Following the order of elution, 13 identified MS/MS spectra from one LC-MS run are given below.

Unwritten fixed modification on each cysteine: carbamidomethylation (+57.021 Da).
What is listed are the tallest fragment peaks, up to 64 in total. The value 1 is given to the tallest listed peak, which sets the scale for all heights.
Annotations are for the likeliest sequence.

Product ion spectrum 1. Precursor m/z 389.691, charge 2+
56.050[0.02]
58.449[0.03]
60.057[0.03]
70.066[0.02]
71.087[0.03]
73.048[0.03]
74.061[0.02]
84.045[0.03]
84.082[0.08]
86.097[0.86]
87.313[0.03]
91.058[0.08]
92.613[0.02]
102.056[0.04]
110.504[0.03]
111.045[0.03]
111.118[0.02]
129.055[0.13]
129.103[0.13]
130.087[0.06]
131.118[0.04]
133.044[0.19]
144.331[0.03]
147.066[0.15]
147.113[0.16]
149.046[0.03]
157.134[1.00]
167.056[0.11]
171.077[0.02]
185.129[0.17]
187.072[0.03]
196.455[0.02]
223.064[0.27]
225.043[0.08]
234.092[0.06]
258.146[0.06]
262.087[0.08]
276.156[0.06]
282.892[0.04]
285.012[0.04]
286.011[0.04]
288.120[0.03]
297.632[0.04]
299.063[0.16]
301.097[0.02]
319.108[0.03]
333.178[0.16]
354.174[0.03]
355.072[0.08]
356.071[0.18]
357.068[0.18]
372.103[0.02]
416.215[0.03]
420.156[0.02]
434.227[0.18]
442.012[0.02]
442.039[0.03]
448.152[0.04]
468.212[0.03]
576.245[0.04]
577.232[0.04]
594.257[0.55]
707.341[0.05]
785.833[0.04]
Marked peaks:
ion	m/z
y1	147.113
y2	276.156
y3	333.178
y4	434.227
y5	594.257
y5^2+	297.632
y6	707.341
y6^2+	354.174
b2	185.129
y1-H2O	129.103
y1-NH3	130.087
y2-H2O	258.146
y4-H2O	416.215
y5-H2O	576.245
y5-NH3	577.232
a2	157.134
GE internal	187.072
CT-CO internal	234.092
CT internal	262.087
TGE internal	288.120
CTG-H2O internal	301.097
CTG internal	319.108
CTGE internal	448.152
immonium T	74.061
immonium E-H2O	84.045
immonium K-NH3	84.082
immonium L/I	86.097
immonium E	102.056
immonium C(cam)	133.044
Call: ALCTGEK (almost certain)
Calculated monoisotopic mass: 777.3691 Da
Residues the ladder does not order: none

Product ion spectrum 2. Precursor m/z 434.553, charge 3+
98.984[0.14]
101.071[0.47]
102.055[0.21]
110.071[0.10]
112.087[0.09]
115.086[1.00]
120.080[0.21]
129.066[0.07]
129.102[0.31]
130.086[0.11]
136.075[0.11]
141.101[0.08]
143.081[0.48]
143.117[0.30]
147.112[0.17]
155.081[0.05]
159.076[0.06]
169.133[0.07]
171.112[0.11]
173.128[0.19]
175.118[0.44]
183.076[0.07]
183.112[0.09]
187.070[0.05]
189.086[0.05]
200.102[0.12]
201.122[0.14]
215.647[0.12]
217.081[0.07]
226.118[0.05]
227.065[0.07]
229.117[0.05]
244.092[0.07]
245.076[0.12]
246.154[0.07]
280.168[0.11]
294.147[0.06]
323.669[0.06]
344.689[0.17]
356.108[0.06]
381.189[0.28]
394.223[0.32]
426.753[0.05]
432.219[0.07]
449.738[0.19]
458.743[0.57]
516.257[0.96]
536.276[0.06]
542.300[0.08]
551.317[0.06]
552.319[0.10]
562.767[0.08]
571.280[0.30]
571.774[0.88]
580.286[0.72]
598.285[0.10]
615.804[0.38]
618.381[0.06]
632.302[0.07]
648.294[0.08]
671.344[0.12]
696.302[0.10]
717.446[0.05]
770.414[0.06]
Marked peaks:
ion	m/z
y1	175.118
y3^2+	215.647
y4^2+	280.168
y5^2+	344.689
y6^2+	394.223
y7^2+	458.743
y8^2+	516.257
y9^2+	580.286
y10^2+	615.804
b2	143.081
y4-NH3	542.300
y5-NH3	671.344
y6-NH3	770.414
y7-H2O^2+	449.738
y9-H2O^2+	571.280
y9-NH3^2+	571.774
a2	115.086
AQ internal	200.102
EV-CO internal	201.122
DE-CO internal	217.081
DE-H2O internal	227.065
EV internal	229.117
QD internal	244.092
DE internal	245.076
immonium Q	101.071
immonium E	102.055
immonium R-NH3	112.087
Call: AAQDEVEEVRR (almost certain)
Calculated monoisotopic mass: 1300.6371 Da
Source protein: Huntingtin-interacting protein 1 (HIP1, A0A671WX58)
Protein's organism: Sparus aurata
Residues the ladder does not order: V9-R10

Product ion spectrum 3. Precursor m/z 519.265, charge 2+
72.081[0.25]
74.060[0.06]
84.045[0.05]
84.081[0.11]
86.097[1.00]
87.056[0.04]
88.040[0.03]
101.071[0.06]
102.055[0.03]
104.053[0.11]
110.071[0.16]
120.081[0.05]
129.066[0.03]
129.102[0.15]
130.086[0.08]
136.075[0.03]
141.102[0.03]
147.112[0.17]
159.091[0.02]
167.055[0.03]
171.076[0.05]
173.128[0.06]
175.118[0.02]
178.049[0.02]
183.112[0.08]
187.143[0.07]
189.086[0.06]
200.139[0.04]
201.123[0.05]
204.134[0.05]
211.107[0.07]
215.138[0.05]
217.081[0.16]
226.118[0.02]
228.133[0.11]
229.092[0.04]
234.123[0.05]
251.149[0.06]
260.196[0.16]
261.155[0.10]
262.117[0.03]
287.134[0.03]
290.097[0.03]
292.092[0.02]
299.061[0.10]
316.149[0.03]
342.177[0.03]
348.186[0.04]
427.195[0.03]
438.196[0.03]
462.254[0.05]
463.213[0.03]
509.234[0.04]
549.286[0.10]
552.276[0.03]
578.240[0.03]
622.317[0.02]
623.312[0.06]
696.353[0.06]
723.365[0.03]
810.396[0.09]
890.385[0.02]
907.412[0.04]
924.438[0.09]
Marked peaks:
ion	m/z
y1	147.112
y2	260.196
y4	462.254
y5	549.286
y6	696.353
y7	810.396
y8	924.438
b2	228.133
b3	342.177
y1-H2O	129.102
y1-NH3	130.086
y8-NH3	907.412
b2-NH3	211.107
a2	200.139
NN internal	229.092
NF-CO internal	234.123
NF internal	262.117
SSD internal	290.097
SDI internal	316.149
immonium K-NH3	84.081
immonium L/I	86.097
immonium N	87.056
immonium D	88.040
immonium F	120.081
Call: INNFSSDIK (almost certain)
Calculated monoisotopic mass: 1036.5189 Da
Source protein: Lymphocyte cytosolic protein 1 (L-plastin) (LCP1, A0A671TQQ4)
Protein's organism: Sparus aurata
Residues the ladder does not order: S6-D7

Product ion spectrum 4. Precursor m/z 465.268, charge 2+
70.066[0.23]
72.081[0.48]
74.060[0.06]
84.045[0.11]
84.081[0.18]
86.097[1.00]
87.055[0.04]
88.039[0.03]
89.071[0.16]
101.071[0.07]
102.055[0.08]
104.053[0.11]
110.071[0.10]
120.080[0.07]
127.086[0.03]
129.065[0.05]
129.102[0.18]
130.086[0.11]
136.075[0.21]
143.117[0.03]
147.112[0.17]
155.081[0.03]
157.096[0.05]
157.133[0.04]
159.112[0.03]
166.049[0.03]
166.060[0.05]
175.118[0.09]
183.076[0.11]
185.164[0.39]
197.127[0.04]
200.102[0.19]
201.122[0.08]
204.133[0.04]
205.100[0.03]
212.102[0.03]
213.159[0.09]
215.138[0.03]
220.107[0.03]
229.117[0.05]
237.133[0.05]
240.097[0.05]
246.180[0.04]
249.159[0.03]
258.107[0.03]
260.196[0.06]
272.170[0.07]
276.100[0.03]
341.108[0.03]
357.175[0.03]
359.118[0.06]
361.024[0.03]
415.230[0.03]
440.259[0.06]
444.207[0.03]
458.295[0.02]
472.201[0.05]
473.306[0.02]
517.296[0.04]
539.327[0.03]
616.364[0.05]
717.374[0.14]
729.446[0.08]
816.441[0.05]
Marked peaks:
ion	m/z
y1	147.112
y2	246.180
y4	473.306
y6	717.374
y7	816.441
b2	213.159
y1-H2O	129.102
y1-NH3	130.086
a2	185.164
VE-CO internal	201.122
VE internal	229.117
EDN-H2O internal	341.108
EDN internal	359.118
EDNL internal	472.201
immonium V	72.081
immonium E-H2O	84.045
immonium K-NH3	84.081
immonium L/I	86.097
immonium N	87.055
immonium D	88.039
immonium E	102.055
Call: LVEDNLVK (almost certain)
Calculated monoisotopic mass: 928.5229 Da
Source protein: Catenin alpha-1 (ctnna1, A0A671TZE5)
Protein's organism: Sparus aurata
Residues the ladder does not order: E3-D4, N5-L6

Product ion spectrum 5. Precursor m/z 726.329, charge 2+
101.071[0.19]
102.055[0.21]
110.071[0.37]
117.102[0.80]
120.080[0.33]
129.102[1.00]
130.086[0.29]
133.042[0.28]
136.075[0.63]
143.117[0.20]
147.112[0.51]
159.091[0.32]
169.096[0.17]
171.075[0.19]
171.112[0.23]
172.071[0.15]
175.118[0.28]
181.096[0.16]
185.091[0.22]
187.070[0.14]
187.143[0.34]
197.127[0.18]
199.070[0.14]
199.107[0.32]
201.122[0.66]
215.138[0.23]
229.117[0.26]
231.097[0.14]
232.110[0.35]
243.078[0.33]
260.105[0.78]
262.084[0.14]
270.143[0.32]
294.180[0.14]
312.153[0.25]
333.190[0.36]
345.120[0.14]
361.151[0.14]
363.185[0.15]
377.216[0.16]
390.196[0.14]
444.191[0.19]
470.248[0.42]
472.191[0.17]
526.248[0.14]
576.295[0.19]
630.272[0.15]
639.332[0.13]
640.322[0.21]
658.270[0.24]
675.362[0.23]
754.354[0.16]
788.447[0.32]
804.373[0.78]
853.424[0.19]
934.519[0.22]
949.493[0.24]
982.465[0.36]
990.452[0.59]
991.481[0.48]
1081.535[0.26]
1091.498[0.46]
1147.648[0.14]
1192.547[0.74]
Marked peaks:
ion	m/z
y1	147.112
y2	333.190
y3	470.248
y6	804.373
y7	990.452
y8	1091.498
y9	1192.547
b2	260.105
b3	361.151
y1-H2O	129.102
y1-NH3	130.086
b4-H2O	444.191
b5-H2O	630.272
a2	232.110
GNYH internal	472.191
immonium H	110.071
immonium C(cam)	133.042
immonium Y	136.075
immonium W	159.091
Call: VCTTWGNYHWK (almost certain)
Calculated monoisotopic mass: 1450.6452 Da
Source protein: VWFD domain-containing protein (A0A671UB16)
Protein's organism: Sparus aurata
Residues the ladder does not order: V1-C2, G6-Y8

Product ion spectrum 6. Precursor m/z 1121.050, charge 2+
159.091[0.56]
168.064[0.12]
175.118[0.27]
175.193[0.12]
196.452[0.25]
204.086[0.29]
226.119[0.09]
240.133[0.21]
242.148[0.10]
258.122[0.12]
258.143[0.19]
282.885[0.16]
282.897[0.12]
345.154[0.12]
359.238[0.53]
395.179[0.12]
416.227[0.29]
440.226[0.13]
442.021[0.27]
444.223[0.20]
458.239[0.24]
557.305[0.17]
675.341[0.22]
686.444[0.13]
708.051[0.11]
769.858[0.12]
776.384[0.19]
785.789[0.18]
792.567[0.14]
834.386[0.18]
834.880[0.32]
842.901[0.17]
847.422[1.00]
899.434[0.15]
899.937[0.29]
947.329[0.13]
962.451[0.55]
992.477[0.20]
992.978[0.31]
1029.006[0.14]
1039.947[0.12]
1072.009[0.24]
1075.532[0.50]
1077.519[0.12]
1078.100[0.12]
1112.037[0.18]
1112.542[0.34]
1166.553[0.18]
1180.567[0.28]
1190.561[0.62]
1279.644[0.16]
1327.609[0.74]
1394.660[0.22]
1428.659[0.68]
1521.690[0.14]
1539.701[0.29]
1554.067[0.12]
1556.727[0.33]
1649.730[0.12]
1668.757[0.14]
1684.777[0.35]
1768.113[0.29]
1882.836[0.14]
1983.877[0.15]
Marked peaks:
ion	m/z
y1	175.118
y3	359.238
y6	675.341
y7	776.384
y8	847.422
y9	962.451
y10	1075.532
y11	1190.561
y12	1327.609
y13	1428.659
y14	1556.727
y15	1684.777
y15^2+	842.901
y16^2+	899.434
y17^2+	992.477
b3	258.143
b4	444.223
b5	557.305
b10	1166.553
b11	1279.644
b12	1394.660
b17	1882.836
y14-NH3	1539.701
y14-H2O^2+	769.858
y15-NH3^2+	834.386
b3-H2O	240.133
a4	416.227
prec-H2O^2+	1112.037
prec-NH3^2+	1112.542
LQ internal	242.148
AW internal	258.122
SAW internal	345.154
SAWL internal	458.239
immonium W	159.091
y15-NH3^2+ isotope	834.880
y16^2+ isotope	899.937
y17^2+ isotope	992.978
Call: VSAWLQQTHDIDATSNDLAR (almost certain)
Calculated monoisotopic mass: 2240.0822 Da
Source protein: Oxysterol-binding protein (LOC115575913, A0A671TXE6)
Protein's organism: Sparus aurata
Residues the ladder does not order: V1-A3, S15-D17, L18-A19

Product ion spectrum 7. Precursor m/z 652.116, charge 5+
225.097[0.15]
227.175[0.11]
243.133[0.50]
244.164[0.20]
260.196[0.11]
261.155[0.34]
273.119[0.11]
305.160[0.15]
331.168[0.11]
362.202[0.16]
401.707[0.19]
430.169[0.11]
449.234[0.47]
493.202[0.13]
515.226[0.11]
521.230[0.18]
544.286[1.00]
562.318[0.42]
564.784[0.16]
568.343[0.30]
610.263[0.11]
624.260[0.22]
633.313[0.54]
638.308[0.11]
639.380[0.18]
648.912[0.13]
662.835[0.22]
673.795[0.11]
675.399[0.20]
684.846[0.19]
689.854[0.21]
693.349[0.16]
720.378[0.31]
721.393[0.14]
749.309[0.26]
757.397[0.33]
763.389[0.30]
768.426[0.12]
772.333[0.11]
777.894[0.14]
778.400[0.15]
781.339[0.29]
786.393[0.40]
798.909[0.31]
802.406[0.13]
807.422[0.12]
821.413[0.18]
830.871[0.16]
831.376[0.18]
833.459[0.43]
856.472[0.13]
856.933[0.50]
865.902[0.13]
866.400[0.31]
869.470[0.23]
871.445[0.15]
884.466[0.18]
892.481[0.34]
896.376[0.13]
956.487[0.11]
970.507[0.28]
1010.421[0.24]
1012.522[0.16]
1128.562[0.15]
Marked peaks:
ion	m/z
y3	261.155
y4	362.202
y5	449.234
y6	562.318
y7	675.399
y11	1128.562
y11^2+	564.784
y12^2+	633.313
y13^2+	689.854
y14^2+	763.389
y15^2+	798.909
b12^2+	624.260
b13^2+	673.795
b15^2+	781.339
b15^3+	521.230
b16^2+	830.871
b17^2+	866.400
b15-H2O^2+	772.333
HEY internal	430.169
b16^2+ isotope	831.376
Call: APSHEYGGHSSHVTNVAFLHDNSHLISTGGK (highly likely)
Calculated monoisotopic mass: 3255.5446 Da
Source protein: EMAP like 2 (EML2, A0A671WED7)
Protein's organism: Sparus aurata
Residues the ladder does not order: A1-H12, T14-N15, D21-H24, G29-K31

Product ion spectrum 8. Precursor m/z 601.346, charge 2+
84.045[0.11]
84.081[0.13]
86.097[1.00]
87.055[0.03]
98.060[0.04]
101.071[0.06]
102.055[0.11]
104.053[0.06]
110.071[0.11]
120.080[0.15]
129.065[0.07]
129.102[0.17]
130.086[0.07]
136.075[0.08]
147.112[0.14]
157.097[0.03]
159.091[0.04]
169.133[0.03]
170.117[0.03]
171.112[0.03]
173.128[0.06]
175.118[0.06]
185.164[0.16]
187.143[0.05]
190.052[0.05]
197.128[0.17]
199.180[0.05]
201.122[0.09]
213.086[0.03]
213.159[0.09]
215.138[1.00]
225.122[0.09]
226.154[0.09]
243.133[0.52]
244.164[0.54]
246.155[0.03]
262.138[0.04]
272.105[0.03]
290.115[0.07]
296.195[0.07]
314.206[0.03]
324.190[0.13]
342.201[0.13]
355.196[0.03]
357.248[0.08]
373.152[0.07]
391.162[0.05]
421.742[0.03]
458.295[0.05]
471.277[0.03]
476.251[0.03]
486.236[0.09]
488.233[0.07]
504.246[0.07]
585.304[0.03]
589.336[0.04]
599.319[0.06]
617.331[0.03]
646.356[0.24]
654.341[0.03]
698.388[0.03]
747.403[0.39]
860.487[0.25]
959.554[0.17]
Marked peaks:
ion	m/z
y1	147.112
y2	244.164
y3	357.248
y4	458.295
y5	589.336
y6	646.356
y7	747.403
y8	860.487
y9	959.554
b2	243.133
b3	342.201
y1-H2O	129.102
y1-NH3	130.086
y2-H2O	226.154
y8-H2O^2+	421.742
y9-H2O^2+	471.277
b2-H2O	225.122
b3-H2O	324.190
a1	102.055
a2	215.138
a3	314.206
IV-CO internal	185.164
IV internal	213.159
TGM-H2O internal	272.105
TGM internal	290.115
TGMT internal	391.162
immonium E-H2O	84.045
immonium K-NH3	84.081
immonium L/I	86.097
immonium M	104.053
Call: EIVLTGMTLPK (almost certain)
Calculated monoisotopic mass: 1200.6788 Da
Source protein: Cytoplasmic dynein 1 heavy chain 1 (DYNC1H1, A0A671V6I0)
Protein's organism: Sparus aurata
Residues the ladder does not order: E1-I2

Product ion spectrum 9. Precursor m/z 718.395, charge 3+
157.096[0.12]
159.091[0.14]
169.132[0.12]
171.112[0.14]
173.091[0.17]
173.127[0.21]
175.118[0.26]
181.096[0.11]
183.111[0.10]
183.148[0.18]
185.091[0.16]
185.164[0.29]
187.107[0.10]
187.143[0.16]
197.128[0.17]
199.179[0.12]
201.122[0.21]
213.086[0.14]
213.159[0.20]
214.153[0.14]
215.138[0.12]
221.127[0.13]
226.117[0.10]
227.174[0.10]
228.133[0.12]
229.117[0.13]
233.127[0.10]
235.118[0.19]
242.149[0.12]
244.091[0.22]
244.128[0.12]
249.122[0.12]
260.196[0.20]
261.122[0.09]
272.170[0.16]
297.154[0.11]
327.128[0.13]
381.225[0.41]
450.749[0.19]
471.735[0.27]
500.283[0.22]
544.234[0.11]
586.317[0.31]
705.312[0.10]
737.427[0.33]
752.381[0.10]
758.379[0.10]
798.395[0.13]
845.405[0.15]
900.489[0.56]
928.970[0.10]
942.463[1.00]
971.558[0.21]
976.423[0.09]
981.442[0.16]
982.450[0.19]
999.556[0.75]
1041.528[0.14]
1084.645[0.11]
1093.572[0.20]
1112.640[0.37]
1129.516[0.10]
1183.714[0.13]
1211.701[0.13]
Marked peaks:
ion	m/z
y3	381.225
y6	758.379
y7	845.405
y8	942.463
y8^2+	471.735
y9	1041.528
b7	737.427
b8	900.489
b8^2+	450.749
b9	999.556
b9^2+	500.283
b10	1112.640
b11	1211.701
a9	971.558
a10	1084.645
a11	1183.714
PAG internal	226.117
Call: LRLPAGEYVIVPSTFEPHK (highly likely)
Calculated monoisotopic mass: 2152.1681 Da
Residues the ladder does not order: L1-E7, T14-E16, P17-K19

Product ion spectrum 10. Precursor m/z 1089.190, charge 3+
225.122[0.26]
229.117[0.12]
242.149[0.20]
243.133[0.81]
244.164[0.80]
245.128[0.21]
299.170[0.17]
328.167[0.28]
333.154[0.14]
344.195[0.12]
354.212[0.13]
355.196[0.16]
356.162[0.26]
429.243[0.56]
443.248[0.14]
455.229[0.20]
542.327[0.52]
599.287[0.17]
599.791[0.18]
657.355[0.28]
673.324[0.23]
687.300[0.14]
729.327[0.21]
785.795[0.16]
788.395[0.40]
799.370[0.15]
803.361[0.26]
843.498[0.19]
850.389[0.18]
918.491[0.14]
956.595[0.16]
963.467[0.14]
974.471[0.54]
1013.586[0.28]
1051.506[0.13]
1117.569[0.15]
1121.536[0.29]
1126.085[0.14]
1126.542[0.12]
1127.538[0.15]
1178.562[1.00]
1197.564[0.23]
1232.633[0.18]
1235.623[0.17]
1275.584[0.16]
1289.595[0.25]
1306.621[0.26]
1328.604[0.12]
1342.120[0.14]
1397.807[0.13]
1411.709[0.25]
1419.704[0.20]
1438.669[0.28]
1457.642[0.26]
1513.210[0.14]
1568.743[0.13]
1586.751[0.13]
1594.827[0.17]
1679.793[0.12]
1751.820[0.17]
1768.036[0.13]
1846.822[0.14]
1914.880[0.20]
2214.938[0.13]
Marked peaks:
ion	m/z
y2	244.164
y4	429.243
y5	542.327
y6	657.355
y8	974.471
y9	1121.536
y10	1178.562
y11	1306.621
y12	1419.704
y14	1679.793
y25^2+	1438.669
y27^2+	1568.743
b2	243.133
b7	788.395
b14	1586.751
b16	1846.822
y3-H2O	354.212
y3-NH3	355.196
y11-NH3	1289.595
b2-H2O	225.122
b15-H2O^2+	850.389
DI internal	229.117
LQ internal	242.149
FP internal	245.128
LQG internal	299.170
PVM internal	328.167
QGF internal	333.154
FPV internal	344.195
Call: EIFPVMAQEGHLYAMELQGFWMDIGQPK (almost certain)
Calculated monoisotopic mass: 3264.5446 Da
Source protein: mannose-1-phosphate guanylyltransferase (GMPPB, A0A671XWE4)
Protein's organism: Sparus aurata
Residues the ladder does not order: P4-A7, Q8-A14, M15-E16, W21-M22, G25-Q26, P27-K28

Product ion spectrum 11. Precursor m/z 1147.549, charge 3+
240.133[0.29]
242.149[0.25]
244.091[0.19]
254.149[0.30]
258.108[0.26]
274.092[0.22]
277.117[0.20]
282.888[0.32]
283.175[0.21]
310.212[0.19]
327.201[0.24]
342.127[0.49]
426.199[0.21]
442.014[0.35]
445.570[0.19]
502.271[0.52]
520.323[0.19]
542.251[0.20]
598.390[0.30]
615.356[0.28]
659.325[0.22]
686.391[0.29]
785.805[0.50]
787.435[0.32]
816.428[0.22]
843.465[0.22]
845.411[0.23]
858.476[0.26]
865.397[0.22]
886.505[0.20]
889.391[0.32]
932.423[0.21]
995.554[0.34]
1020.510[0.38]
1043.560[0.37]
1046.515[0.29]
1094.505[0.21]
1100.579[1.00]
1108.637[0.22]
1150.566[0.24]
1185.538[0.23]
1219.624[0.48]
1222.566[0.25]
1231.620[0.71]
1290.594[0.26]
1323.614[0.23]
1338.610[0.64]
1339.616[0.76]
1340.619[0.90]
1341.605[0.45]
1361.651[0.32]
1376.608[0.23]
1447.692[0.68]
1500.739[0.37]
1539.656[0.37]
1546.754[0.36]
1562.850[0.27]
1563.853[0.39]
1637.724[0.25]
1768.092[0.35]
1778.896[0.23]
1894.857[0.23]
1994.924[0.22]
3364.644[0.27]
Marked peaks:
ion	m/z
y6	502.271
y7	615.356
y8	686.391
y9	787.435
y10	858.476
y12	1043.560
y13	1100.579
y14	1231.620
y16	1447.692
y17	1546.754
b6	659.325
b7	845.411
b14	1637.724
b17	1894.857
b16-H2O^2+	889.391
ALG internal	242.149
Call: FFGGHLWEQSEGYVGTVVSEMGGQATALGGGVGR (highly likely)
Calculated monoisotopic mass: 3439.6255 Da
Source protein: INO80 complex subunit E (si:ch73-54f23.2, A0A671YJC8)
Protein's organism: Sparus aurata
Residues the ladder does not order: F1-L6, E8-V14, G15-V17, S19-E20, G23-Q24, G29-R34

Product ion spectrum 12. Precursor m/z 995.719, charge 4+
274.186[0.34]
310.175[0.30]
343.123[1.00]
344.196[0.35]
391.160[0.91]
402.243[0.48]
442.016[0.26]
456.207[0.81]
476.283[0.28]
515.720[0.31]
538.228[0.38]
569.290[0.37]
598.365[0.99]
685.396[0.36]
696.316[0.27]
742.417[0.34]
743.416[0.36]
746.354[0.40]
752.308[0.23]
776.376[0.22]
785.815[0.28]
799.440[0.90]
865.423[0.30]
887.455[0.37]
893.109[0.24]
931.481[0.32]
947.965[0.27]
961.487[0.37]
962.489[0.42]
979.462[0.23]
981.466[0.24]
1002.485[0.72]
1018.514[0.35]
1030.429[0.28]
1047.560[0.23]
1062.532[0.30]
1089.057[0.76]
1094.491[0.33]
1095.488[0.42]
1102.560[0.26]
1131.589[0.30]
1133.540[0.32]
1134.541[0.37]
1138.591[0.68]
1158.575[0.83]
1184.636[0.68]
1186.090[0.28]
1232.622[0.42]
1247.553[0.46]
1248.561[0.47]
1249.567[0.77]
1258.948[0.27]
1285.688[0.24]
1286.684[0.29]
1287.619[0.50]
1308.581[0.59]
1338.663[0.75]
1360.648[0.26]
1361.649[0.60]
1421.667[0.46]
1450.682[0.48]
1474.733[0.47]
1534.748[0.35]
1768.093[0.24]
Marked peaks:
ion	m/z
y2	310.175
y7	961.487
y8	1062.532
y18^2+	1089.057
y19^2+	1138.591
y23^2+	1338.663
b3	391.160
b4	538.228
y9-NH3	1158.575
b23-NH3^2+	1308.581
y7 isotope	962.489
Call: DFQFFTGESMNPDGMVGLLNFREDGITPYMLFYK (highly likely)
Calculated monoisotopic mass: 3978.8307 Da
Source protein: Translationally-controlled tumor protein homolog (TPT1, A0A671WRH3)
Protein's organism: Sparus aurata
Residues the ladder does not order: D1-Q3, F5-N11, P12-M15, G17-I26, P28-F32, Y33-K34
Probable second peptide in the scan: CTQDELAASAFLTVLLDDSMGGSPVQVR (3+, m/z 994.15): y2 274.186, y3 402.243, y5 598.365, y6 685.396, y7 742.417, y8 799.440, y13 1360.648

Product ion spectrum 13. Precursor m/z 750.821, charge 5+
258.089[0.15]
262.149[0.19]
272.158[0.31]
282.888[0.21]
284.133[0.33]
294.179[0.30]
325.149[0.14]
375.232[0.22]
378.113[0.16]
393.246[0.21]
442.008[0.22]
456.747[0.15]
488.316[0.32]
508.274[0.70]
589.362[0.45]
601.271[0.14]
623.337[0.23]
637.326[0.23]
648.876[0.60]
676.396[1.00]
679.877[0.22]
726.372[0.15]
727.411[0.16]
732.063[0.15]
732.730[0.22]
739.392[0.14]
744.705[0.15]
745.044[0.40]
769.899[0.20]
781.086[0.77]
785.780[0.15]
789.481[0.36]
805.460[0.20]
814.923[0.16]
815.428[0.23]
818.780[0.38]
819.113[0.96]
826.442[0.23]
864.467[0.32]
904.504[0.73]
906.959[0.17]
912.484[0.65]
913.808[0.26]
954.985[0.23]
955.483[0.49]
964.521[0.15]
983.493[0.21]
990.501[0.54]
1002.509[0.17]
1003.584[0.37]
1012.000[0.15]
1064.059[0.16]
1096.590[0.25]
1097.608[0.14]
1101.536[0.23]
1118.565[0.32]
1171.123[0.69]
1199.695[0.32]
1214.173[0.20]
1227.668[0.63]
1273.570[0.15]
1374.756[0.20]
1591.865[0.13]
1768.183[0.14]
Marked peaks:
ion	m/z
y2	262.149
y3	375.232
y4	488.316
y5	589.362
y6	676.396
y7	789.481
y8	904.504
y11	1199.695
y12^2+	648.876
b6	727.411
b7	864.467
b11^2+	623.337
b12^2+	679.877
b21^3+	732.063
b22^2+	1171.123
b22^3+	781.086
b23^2+	1227.668
b23^3+	818.780
b18-H2O^2+	912.484
PPV internal	294.179
PPVV internal	393.246
PPVVD internal	508.274
b23^3+ isotope	819.113
Call: TLYVHLHPGLNLGGGSQPRPVFIPPVVDLSTLISR (highly likely)
Calculated monoisotopic mass: 3749.0781 Da
Source protein: Bifunctional coenzyme A synthase (COASY, A0A671YIP6)
Protein's organism: Sparus aurata
Residues the ladder does not order: T1-L6, P8-N11, G13-V21, P25-V27, S34-R35

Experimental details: The sample analysed here came from Sparus aurata. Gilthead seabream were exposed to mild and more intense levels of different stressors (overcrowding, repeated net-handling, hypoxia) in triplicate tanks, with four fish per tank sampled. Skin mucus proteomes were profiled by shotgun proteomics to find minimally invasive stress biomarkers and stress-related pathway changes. The enzyme used for digestion was trypsin. Note that the instrument was Q Exactive.